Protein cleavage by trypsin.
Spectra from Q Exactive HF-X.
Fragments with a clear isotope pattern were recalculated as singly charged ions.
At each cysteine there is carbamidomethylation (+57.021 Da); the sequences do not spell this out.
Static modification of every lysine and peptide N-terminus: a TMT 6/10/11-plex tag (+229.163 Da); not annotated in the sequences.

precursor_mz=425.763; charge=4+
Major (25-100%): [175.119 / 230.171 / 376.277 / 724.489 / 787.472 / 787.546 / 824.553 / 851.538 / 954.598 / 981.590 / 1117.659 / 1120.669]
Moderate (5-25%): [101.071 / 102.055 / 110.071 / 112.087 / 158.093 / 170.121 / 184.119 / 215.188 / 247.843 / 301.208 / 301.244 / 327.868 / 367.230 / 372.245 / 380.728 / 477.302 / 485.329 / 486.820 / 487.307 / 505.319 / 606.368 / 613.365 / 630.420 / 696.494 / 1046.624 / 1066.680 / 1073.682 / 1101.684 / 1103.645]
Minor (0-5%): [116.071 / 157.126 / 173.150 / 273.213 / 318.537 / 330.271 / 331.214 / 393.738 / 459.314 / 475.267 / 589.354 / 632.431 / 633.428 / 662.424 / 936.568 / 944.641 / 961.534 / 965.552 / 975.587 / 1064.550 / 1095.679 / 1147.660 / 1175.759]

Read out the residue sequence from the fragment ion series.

The 4+ precursor at m/z 425.763 corresponds to a neutral mass of 1699.023 Da.

Reading from the C-terminal end, the y series starts at water plus a proton (19.018):
y1 376.277: +357.259 = K(+229.16)
y2 505.319: +129.042 = E
y3 606.368: +101.049 = T
The last y ion falls 1093.66 short of MH+, which corresponds to unidentified residues

The b series goes from the N-terminus, and its starting value is a proton (1.007):
b1 367.230: +366.223 = H with the terminal +229.16
b2 724.489: +357.259 = K(+229.16)
b4 981.590: +257.101 = possibly A + W, or C(+57.02) + P, or E + Q (order not shown)

Given the precursor mass, the b ion at 981.590 and the y ion at 606.368 break bonds that are 113.08 apart: L/I

These singly charged ions give only part of the sequence: HK<gap 257.101>LTEK. L = Leu or Ile.

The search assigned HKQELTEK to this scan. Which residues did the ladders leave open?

257.101 Da is QE, whose residues add up to 257.101.
Its calculated mass is 1699.024 Da, and the precursor gives 1699.023.

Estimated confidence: 0.99
Fragment matches: 376.277: y1 | 505.319: y2 | 606.368: y3 | 367.230: b1 | 184.119: b1++ | 724.489: b2 | 981.590: b4 | 327.868: b4+++ | 487.307: y2-H2O | 589.354: b6-H2O++ | 696.494: a2 | 824.553: a3 | 101.071: Q immonium | 102.055: E immonium | 110.071: H immonium | 230.171: whole tag